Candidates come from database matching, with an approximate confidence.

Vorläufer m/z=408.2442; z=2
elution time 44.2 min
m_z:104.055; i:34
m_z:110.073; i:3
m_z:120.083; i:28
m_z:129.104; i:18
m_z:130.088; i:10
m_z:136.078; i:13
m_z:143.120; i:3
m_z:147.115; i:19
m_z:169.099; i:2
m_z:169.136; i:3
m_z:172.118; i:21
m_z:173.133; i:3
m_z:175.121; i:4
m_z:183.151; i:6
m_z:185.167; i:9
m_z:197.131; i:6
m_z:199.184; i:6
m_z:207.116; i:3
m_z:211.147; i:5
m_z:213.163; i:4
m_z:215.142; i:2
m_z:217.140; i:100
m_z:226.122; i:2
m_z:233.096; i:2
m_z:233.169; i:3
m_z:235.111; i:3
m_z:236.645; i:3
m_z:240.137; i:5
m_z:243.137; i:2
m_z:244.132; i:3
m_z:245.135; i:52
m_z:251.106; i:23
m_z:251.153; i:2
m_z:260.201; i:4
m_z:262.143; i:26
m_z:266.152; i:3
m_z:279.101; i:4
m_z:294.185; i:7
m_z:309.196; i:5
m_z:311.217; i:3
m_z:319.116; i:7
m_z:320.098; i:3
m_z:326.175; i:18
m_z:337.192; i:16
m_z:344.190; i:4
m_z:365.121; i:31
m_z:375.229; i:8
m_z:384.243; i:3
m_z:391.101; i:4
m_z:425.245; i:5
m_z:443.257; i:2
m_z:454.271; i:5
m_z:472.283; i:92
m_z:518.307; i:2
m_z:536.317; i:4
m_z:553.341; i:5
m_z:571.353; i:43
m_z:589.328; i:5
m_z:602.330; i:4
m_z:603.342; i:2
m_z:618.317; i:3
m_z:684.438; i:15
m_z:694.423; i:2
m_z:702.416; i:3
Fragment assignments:
  147.115 y1+
  262.143 y2+
  375.229 y3+
  472.283 y4+
  236.645 y4++
  571.353 y5+
  684.438 y6+
  245.135 b2+
  129.104 y1-H2O+
  130.088 y1-NH3+
  244.132 y2-H2O+
  454.271 y4-H2O+
  553.341 y5-H2O+
  217.140 a2+
  169.136 internal VP-CO
  183.151 internal PL-CO
  185.167 internal LV-CO
  197.131 internal VP
  211.147 internal PL
  213.163 internal LV
  326.175 internal PLD
  425.245 internal VPLD
  104.055 immonium M
Putative peptide: MLVPLDK
Posterior probability: 0.99
Mods: none
Precursor mass error: +14.2 ppm
Bonds covered: 6 of 6
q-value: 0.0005
Protein match: Spermidine/putrescine ABC transporter substrate-binding protein (CKN69_06885, A0A7Z8CYE8)
Residues: 102-108
Protein's organism: Carnobacterium divergens
Measured neutral mass: 814.474 Da

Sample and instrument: Recorded for this sample: material: bacterial cells; medium: meat simulation medium; time: exponential growth phase. Digestion: trypsin. Instrument: Q Exactive HF-X; fragmentation: HCD.